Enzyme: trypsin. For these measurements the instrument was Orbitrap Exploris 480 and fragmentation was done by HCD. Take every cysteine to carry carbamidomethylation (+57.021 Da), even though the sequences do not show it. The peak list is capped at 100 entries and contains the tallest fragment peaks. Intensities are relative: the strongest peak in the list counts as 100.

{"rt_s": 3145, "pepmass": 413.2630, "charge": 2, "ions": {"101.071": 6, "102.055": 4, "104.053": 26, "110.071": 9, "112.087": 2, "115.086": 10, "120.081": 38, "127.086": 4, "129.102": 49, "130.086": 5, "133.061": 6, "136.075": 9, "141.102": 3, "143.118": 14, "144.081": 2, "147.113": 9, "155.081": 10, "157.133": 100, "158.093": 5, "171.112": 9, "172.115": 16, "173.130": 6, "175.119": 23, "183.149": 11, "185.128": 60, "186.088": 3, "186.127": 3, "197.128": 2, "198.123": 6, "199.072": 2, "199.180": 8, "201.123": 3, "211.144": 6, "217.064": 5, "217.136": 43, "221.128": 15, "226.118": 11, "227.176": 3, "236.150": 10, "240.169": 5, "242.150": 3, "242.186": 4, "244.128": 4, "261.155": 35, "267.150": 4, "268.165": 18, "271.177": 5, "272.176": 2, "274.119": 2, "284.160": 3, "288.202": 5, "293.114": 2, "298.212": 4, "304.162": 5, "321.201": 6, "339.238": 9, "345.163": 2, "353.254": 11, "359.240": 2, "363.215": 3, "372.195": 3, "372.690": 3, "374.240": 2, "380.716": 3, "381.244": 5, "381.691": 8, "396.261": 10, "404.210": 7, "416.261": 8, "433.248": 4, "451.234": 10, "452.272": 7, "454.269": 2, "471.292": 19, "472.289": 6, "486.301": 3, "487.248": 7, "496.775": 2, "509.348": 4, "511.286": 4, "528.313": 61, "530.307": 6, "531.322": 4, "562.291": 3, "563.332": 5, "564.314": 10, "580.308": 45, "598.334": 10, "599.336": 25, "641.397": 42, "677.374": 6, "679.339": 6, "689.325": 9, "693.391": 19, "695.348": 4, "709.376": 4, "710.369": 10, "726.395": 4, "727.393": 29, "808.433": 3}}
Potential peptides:
#1 ALIGPIKN 99%
Mods: none
Molecular formula: C38H68N10O10
Calculated monoisotopic mass: 824.5120 Da
From protein: PF03932 family protein CutC (cutC, A0AAQ0RUI1)
Measured neutral mass: 824.511 Da
Residues whose order the peaks leave open: A1-L2
What each peak is:
ion	m/z
y1	133.06
y2	261.16
y3	374.24
y4	471.29
y4²⁺	236.15
y5	528.31
y6	641.40
y6²⁺	321.20
b2	185.13
b3	298.21
y2-NH3	244.13
y4-NH3	454.27
y5-NH3	511.29
a2	157.13
int IGP	268.17
int PIK	339.24
int GPIK	396.26